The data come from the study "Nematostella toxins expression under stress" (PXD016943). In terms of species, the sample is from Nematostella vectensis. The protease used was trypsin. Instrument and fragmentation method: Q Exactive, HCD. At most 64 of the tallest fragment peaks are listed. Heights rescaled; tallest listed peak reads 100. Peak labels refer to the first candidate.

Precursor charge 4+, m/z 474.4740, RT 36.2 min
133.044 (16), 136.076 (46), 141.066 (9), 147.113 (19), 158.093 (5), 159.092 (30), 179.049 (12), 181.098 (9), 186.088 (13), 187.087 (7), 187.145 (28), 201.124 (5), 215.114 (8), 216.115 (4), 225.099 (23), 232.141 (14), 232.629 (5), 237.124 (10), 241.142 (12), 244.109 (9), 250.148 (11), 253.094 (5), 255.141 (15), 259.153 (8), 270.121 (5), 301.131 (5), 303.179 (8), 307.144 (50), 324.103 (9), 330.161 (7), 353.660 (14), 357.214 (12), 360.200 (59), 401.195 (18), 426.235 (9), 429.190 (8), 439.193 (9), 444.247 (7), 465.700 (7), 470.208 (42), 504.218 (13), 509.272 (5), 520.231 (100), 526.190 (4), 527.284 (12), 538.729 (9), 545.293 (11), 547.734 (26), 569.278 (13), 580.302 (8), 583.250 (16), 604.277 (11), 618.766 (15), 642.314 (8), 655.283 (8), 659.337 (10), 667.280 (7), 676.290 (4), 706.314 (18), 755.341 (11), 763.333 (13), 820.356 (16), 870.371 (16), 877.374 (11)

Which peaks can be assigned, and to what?
m/z 147.113: y1
m/z 307.144: y2
m/z 470.208: y3
m/z 569.278: y4
m/z 755.341: y6
m/z 870.371: y7
m/z 504.218: y8 2+
m/z 547.734: y9 2+
m/z 583.250: y10 2+
m/z 618.766: y11 2+
m/z 357.214: b3
m/z 444.247: b4
m/z 545.293: b5
m/z 659.337: b6
m/z 538.729: y9-H2O 2+
m/z 667.280: y12-NH3 2+
m/z 426.235: b4-H2O
m/z 527.284: b5-H2O
m/z 642.314: b6-NH3
m/z 655.283: b13-NH3 2+
m/z 133.044: imm. C(cam)
m/z 136.076: imm. Y

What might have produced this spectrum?
KLDSTNAASHDGEVYC(cam)K 99%

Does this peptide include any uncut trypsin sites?
The count is 1, after K1.

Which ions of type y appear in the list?
y1, y2, y3, y4, y6, y7, y8, y9, y10 and y11.

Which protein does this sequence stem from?
LIM zinc-binding domain-containing protein (NEMVEDRAFT_v1g214299, A7SLW0), residues 37 to 53; number of other genes with the same peptide: 2.